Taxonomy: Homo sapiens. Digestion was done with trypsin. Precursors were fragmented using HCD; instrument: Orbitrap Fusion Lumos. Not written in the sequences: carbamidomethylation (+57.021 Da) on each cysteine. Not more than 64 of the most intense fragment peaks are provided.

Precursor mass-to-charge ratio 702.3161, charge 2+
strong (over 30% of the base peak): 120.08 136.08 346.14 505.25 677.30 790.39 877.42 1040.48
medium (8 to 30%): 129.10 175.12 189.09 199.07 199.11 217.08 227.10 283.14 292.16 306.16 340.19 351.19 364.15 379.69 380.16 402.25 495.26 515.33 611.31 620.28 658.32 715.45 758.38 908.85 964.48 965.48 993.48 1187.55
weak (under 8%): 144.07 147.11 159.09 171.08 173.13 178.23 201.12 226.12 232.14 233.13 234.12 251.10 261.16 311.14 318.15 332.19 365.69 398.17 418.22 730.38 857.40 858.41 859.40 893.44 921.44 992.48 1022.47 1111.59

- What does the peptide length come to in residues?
  It contains 12 residues.

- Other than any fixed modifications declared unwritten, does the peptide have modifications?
  No.

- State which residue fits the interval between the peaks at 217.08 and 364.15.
  Spacing 147.07 -> phenylalanine (F), residue mass 147.07.

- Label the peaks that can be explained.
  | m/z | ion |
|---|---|
| 175.12 | y1 |
| 232.14 | y2 |
| 418.22 | y3 |
| 505.25 | y4 |
| 620.28 | y5 |
| 677.30 | y6 |
| 790.39 | y7 |
| 877.42 | y8 |
| 1040.48 | y9 |
| 1187.55 | y10 |
| 217.08 | b2 |
| 364.15 | b3 |
| 859.40 | y8-H2O |
| 1022.47 | y9-H2O |
| 199.07 | b2-H2O |
| 346.14 | b3-H2O |
| 189.09 | a2 |
| 173.13 | int. SI-CO |
| 201.12 | int. SI |
| 251.10 | int. YS |
| 283.14 | int. FY-CO |
| 311.14 | int. FY |
| 380.16 | int. FYS-H2O |
| 398.17 | int. FYS |
| 120.08 | Imm-F |
| 136.08 | Imm-Y |
| 159.09 | Imm-W |

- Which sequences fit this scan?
  DTFYSIGDSWGR
Chance of being right: 99%

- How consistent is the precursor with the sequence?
  Compared with the calculated m/z (702.3149), the error amounts to +1.6 ppm.